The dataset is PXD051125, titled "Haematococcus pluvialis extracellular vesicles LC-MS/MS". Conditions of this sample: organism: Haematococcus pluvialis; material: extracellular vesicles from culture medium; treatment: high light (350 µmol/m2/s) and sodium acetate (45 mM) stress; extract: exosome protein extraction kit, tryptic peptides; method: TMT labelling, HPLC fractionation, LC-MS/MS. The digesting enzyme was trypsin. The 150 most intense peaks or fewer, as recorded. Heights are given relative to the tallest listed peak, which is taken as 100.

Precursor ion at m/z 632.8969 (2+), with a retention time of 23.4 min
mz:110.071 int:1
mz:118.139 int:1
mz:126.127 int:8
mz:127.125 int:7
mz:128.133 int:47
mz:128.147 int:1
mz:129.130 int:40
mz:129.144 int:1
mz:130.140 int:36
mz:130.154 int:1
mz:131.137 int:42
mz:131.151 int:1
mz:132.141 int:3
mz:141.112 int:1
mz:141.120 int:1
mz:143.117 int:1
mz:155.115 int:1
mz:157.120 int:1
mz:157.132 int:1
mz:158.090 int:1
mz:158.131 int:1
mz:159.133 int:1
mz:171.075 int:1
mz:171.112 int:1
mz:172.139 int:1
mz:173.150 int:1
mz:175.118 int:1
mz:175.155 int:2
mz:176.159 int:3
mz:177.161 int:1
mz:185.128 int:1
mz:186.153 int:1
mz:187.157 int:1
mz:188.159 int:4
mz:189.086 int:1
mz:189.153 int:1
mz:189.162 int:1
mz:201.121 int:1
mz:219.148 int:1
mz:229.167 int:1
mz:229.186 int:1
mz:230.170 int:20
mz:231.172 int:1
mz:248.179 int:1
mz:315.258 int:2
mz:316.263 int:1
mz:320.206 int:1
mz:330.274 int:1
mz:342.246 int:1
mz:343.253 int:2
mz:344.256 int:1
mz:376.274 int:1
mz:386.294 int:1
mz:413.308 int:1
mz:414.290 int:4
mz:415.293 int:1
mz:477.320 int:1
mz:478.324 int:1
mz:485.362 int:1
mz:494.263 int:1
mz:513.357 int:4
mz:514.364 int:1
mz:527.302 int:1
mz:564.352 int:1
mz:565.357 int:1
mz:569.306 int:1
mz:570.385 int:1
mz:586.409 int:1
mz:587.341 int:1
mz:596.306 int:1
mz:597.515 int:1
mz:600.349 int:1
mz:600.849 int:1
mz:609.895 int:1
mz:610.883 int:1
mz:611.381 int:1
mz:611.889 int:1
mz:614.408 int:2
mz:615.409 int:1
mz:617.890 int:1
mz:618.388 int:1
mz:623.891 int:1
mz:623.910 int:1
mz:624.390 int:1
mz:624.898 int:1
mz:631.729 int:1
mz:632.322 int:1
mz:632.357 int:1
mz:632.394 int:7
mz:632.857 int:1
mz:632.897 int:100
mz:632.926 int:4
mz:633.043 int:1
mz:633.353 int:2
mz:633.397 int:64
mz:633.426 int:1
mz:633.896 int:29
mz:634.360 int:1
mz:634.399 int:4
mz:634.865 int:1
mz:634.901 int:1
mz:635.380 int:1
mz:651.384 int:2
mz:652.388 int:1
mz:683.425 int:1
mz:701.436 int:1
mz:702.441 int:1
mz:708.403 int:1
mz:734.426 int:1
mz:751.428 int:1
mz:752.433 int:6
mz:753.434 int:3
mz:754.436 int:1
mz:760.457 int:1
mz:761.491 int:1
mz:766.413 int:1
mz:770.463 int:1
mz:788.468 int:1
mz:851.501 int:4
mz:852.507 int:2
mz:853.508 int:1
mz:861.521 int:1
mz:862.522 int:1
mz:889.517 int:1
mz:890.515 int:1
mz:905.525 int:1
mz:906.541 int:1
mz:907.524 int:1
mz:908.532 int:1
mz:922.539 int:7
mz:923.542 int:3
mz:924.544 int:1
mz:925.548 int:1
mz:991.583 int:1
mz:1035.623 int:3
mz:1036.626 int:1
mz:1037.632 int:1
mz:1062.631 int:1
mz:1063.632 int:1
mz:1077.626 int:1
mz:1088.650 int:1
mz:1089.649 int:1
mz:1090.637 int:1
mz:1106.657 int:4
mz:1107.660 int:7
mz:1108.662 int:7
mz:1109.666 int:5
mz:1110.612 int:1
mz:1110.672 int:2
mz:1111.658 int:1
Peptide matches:
#1 [+229.1629]-IAVTSSTK[+229.1629] (confidence 0.99)
Modified residues: a TMT 6/10/11-plex tag on the N-terminus and a TMT 6/10/11-plex tag on K8
Theoretical neutral mass: 1263.7804 Da
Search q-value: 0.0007
Protein: Component of cytosolic 80S ribosome and 60S large subunit (HaLaN_20485, A0A699ZVZ8)
Protein positions: 245-252
Observed mass: 1263.779 Da
Fragment ions: 376.274 -> y1 | 477.320 -> y2 | 564.352 -> y3 | 651.384 -> y4 | 752.433 -> y5 | 851.501 -> y6 | 922.539 -> y7 | 343.253 -> b1 | 414.290 -> b2 | 513.357 -> b3 | 614.408 -> b4 | 701.436 -> b5 | 788.468 -> b6 | 889.517 -> b7 | 734.426 -> y5-H2O | 683.425 -> b5-H2O | 770.463 -> b6-H2O | 315.258 -> a1 | 386.294 -> a2 | 485.362 -> a3 | 586.409 -> a4 | 861.521 -> a7 | 623.891 -> prec-H2O(2+) | 632.897 -> prec(2+) | 230.170 -> intact tag | 126.127 -> tag reporter | 127.125 -> tag reporter | 128.133 -> tag reporter | 129.130 -> tag reporter | 129.144 -> tag reporter | 130.140 -> tag reporter | 131.137 -> tag reporter | 131.151 -> tag reporter | 132.141 -> tag reporter iso1 | 231.172 -> intact tag iso1 | 316.263 -> a1 iso1 | 344.256 -> b1 iso1 | 415.293 -> b2 iso1 | 478.324 -> y2 iso1 | 514.364 -> b3 iso1 | 565.357 -> y3 iso1 | 615.409 -> b4 iso1 | 624.390 -> prec-H2O(2+) iso1 | 652.388 -> y4 iso1 | 702.441 -> b5 iso1 | 753.434 -> y5 iso1 | 754.436 -> y5 iso2 | 852.507 -> y6 iso1 | 853.508 -> y6 iso2 | 890.515 -> b7 iso1 | 923.542 -> y7 iso1 | 924.544 -> y7 iso2 | 925.548 -> y7 iso3